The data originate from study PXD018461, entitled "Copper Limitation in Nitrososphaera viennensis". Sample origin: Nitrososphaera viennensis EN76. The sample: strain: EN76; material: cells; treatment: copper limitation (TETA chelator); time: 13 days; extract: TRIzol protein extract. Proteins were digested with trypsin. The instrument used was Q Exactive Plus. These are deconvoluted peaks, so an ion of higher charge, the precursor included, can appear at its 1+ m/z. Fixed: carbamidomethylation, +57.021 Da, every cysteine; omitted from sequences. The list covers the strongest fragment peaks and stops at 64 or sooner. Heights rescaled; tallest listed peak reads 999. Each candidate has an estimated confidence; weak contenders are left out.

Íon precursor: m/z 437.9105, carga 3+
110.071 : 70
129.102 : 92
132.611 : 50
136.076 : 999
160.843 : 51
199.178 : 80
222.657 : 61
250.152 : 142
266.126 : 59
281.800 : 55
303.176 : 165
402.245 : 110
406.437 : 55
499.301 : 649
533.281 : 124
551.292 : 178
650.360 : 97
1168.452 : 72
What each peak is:
| m/z | ion |
|---|---|
| 303.176 | y(3) |
| 402.245 | y(4) |
| 499.301 | y(5) |
| 250.152 | y(5)^2 |
| 266.126 | b(3) |
| 551.292 | b(6) |
| 650.360 | b(7) |
| 533.281 | b(6)-H2O |
| 110.071 | imm(H) |
| 136.076 | imm(Y) |
Match: GAHITAVYPVGAR (almost certain)
Modified residues: none; Elemental formula: C59H94N18O16; Calculated monoisotopic mass: 1310.7095 Da; Bonds covered: 6 of 12